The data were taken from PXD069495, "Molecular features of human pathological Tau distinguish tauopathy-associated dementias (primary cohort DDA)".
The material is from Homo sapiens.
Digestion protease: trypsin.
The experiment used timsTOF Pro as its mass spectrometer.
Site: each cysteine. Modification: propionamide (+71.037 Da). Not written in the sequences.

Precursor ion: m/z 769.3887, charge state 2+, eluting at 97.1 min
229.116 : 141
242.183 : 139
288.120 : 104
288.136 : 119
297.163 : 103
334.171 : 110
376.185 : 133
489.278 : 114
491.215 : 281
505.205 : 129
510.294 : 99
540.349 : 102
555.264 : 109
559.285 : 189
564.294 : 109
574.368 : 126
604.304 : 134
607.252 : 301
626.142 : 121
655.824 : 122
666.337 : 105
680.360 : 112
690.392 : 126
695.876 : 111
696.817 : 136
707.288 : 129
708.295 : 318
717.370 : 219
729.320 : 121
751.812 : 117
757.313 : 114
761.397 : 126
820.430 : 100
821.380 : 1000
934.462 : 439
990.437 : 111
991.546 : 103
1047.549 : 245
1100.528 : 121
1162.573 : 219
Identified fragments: 607.25 = y4 | 708.30 = y5 | 821.38 = y6 | 934.46 = y7 | 1047.55 = y8 | 1162.57 = y9 | 229.12 = b2 | 376.19 = b3 | 491.22 = b4 | 604.30 = b5 | 717.37 = b6
Sequence: DLFDLILTCEER (99%)
Modifications: only the fixed ones
Molecular formula: C67H108N16O23S
Calculated mass: 1536.7494 Da
Error: +8.7 ppm
Share of listed intensity explained: 50%
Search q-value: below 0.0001
Source protein: RNA polymerase II subunit A C-terminal domain phosphatase SSU72 (SSU72, Q9NP77)
Residues: 103-114
Organism: Homo sapiens
Measured neutral mass: 1536.763 Da
Stretches of unproven order: D1-L2, C9-R12